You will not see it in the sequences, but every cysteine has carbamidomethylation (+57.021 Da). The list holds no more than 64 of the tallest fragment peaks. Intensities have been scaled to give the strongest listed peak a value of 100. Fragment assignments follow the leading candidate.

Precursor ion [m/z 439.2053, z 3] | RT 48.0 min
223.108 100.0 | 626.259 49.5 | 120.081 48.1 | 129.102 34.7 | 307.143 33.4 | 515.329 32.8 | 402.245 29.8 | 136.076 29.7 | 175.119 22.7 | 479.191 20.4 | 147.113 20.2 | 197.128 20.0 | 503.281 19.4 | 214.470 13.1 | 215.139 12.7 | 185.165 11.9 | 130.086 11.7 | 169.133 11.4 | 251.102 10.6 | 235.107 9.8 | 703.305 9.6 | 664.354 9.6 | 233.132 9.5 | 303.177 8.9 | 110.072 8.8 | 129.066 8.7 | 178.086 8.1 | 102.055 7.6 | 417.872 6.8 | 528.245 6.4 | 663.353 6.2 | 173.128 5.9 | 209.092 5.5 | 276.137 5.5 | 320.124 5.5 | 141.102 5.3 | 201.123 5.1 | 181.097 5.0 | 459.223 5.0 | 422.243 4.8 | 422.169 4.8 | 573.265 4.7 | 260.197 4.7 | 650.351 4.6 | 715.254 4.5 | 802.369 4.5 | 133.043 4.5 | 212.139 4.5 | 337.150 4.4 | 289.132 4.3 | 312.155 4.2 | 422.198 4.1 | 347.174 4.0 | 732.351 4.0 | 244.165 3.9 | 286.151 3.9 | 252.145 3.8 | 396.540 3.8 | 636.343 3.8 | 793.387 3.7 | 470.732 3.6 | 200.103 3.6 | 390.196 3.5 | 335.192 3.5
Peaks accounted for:
ion	m/z
y1+	147.113
y3+	422.243
y6+	793.387
y7++	470.732
y8++	528.245
y9+++	390.196
y1-H2O+	129.102
y1-NH3+	130.086
b2-CH4SO+	197.128
b3-CH4SO+	312.155
b4-CH4SO+	459.223
b5-CH4SO+	573.265
a2+	233.132
prec-CH4SO+++	417.872
imm E	102.055
imm F	120.081
ID: M[Oxidation]LDFNEQM[Oxidation]KK 0.90
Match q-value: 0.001
Measured neutral mass: 1314.594 Da

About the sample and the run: Recorded for this sample: organism: microbial mat metagenome (Epsilon- and Gammaproteobacteria); material: filamentous microbial biofilm; setting: shallow-water marine gas vent, about 3 m depth; extract: total protein, Laemmli buffer and urea, in-gel trypsin digest; method: label-free nanoLC-MS/MS, C18, Q Exactive HF, data-dependent acquisition. Proteins were subjected to digestion with trypsin.